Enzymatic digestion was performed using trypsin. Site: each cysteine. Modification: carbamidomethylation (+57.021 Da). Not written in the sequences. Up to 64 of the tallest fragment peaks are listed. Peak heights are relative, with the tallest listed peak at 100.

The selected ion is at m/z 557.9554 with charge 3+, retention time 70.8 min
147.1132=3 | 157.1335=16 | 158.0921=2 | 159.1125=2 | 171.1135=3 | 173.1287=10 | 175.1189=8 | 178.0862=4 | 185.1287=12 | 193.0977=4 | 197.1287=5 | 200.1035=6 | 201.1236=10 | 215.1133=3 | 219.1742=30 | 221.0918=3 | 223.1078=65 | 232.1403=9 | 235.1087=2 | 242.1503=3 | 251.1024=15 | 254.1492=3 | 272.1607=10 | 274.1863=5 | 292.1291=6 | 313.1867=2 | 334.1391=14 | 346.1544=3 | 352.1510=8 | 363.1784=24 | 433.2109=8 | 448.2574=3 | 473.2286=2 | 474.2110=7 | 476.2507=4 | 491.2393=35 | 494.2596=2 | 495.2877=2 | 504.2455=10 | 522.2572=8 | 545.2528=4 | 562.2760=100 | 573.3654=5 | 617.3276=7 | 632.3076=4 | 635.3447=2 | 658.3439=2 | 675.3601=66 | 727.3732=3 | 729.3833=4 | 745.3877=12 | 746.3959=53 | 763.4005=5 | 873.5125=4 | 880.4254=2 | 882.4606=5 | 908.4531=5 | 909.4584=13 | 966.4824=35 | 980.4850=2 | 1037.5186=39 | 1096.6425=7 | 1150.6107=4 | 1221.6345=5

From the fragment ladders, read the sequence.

The precursor, m/z 557.9554 with charge state 3+, has neutral mass 1670.844 Da.

y series, C-terminal end first, starting from the mass of water plus a proton (19.018):
y1 175.1189: +156.1011 = R
y2 232.1403: +57.0214 = G
y3 363.1784: +131.0381 = M
y4 491.2393: +128.0609 = Q
y5 562.2760: +71.0367 = A
y6 675.3601: +113.0841 = L/I
y7 746.3959: +71.0358 = A
y8 909.4584: +163.0625 = Y
y9 966.4824: +57.0240 = G
y10 1037.5186: +71.0362 = A
y11 1150.6107: +113.0921 = L/I
y12 1221.6345: +71.0238 = A
From the end of the y ladder to the whole peptide (MH+): 450.22 = a gap of unknown composition

The b ladder begins at 1.007 (a proton) and is read from the N-terminus:
b2 251.1024: +250.0951 = a gap consistent with S + Y
b3 352.1510: +101.0486 = T
b5 522.2572: +170.1062 = a gap consistent with A + V, or G + L/I
b6 635.3447: +113.0875 = L/I
b(n) 763.4005: +128.0558 = a gap consistent with Q, or A + G

Joining the ladders at b 352.1510 and y 1221.6345: 99.07 = V

That gives [250.0951]TVALAGYALAQMGR; these steps do not settle the rest. Mass does not tell L from I, so L stands for either.

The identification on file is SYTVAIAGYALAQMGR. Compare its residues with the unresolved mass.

The gap of 250.0951 is SY, calculated 250.095.
Its calculated mass is 1670.845 Da, and the precursor gives 1670.844.

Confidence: 0.99
Explained peaks:
y5 562.2760
y6 675.3601
a2 223.1078
y7 746.3959
y10 1037.5186
y4 491.2393
y9 966.4824
y3 363.1784
internal AI-CO 157.1335
b2 251.1024
b3-H2O 334.1391
y8 909.4584
b8-H2O 745.3877
internal AI 185.1287
internal TVA 272.1607
internal TV-CO 173.1287
internal TV 201.1236
b5-H2O 504.2455
y2 232.1403
b4-H2O 433.2109
b5 522.2572
b3 352.1510
y1 175.1189
y4-NH3 474.2110
b6-H2O 617.3276
internal AQ 200.1035
internal AGY 292.1291
y12 1221.6345
b9-H2O 908.4531
b8 763.4005
internal GY-CO 193.0977
y5-NH3 545.2528
y11 1150.6107
y3-NH3 346.1544
internal GY 221.0918
internal TVA-H2O 254.1492
y2-NH3 215.1133
internal IAG 242.1503
internal VA 171.1135
internal LAQ 313.1867
a5 494.2596
y4-H2O 473.2286
b6 635.3447
y1-NH3 158.0921
internal YA 235.1087